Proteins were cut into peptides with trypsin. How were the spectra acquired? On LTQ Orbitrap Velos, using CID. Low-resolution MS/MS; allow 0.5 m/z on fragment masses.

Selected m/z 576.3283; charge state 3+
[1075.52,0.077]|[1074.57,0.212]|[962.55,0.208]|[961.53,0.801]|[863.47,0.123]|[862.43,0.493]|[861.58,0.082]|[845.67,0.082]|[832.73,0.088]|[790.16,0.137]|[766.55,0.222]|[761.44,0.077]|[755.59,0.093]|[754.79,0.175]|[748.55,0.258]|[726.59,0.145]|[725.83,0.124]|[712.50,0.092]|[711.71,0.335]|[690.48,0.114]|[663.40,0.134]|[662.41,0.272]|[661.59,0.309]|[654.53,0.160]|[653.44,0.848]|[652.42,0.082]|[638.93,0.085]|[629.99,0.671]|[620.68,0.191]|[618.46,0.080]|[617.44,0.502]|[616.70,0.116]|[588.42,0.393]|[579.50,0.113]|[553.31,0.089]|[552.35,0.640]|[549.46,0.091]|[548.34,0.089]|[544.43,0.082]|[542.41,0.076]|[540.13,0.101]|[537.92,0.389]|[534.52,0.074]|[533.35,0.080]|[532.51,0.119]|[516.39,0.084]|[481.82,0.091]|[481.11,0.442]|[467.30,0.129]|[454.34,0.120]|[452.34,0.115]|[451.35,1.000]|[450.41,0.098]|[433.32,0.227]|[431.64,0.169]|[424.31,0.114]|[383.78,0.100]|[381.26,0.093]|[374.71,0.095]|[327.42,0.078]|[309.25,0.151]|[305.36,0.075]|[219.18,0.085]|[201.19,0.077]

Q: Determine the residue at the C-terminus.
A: K, lysine.

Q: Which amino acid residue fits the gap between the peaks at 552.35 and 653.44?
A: gap=101.09; residue=threonine (T); residue mass=101.05

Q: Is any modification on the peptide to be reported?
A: Yes, the following: an iTRAQ 8-plex tag on the N-terminus and an iTRAQ 8-plex tag on K10.

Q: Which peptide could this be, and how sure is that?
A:
* (itraq8)-QEQGDVLTTK(itraq8) [0.99]

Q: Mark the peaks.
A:
| m/z | ion |
|---|---|
| 451.35 | y1 |
| 552.35 | y2 |
| 653.44 | y3 |
| 327.42 | y3^2 |
| 766.55 | y4 |
| 383.78 | y4^2 |
| 690.48 | b3 |
| 862.43 | b5 |
| 431.64 | b5^2 |
| 961.53 | b6 |
| 481.11 | b6^2 |
| 1074.57 | b7 |
| 537.92 | b7^2 |
| 588.42 | b8^2 |
| 748.55 | y4-H2O |
| 544.43 | b2-H2O |
| 579.50 | b8-H2O^2 |
| 629.99 | b9-H2O^2 |
| 433.32 | b1 or y5^2 |
| 638.93 | b9^2 or y9-H2O^2 |
| 452.34 | y1 13C |
| 553.31 | y2 13C |
| 654.53 | y3 13C |
| 863.47 | b5 13C |
| 962.55 | b6 13C |
| 1075.52 | b7 13C |